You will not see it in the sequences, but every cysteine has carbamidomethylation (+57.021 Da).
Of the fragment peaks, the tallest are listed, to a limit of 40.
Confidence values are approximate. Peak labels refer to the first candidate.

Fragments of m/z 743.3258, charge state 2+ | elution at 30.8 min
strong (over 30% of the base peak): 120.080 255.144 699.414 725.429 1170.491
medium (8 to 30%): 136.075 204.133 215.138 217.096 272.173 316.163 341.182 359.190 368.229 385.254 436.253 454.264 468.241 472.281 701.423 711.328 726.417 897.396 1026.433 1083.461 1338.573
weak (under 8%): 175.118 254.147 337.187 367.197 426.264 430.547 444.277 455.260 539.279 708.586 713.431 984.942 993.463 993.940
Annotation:
mz,ion
120.080,imm. F
1170.491,y12
897.396,y9
1083.461,y11
217.096,b2
1338.573,y14
316.163,b3
711.328,y7
204.133,y2
1026.433,y10
468.241,y4
136.075,imm. Y
539.279,y5
367.197,y3
Best match: FS(-h2o)VSGEGEGDATYGK [strong, 90%]
Modified residues: dehydration on S2 | Elemental formula: C64H92N16O25 | Precursor error: -3.3 ppm | Explained intensity: 38% | Cleavages seen: 11 of 14 | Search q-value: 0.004 | Protein match: Green fluorescent protein (GFP, P42212) | Position in protein: 27-41 | Organism: Aequorea victoria | Observed mass: 1484.637 Da | Residues whose order the peaks leave open: G7-E8, G9-D10, G14-K15

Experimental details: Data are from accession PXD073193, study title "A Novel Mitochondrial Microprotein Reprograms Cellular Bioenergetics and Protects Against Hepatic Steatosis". The specimen is from Homo sapiens. The sample: extract: immunoprecipitate, in-gel tryptic digest. Protease for the digest: trypsin. Acquisition: HCD on Orbitrap Exploris 480.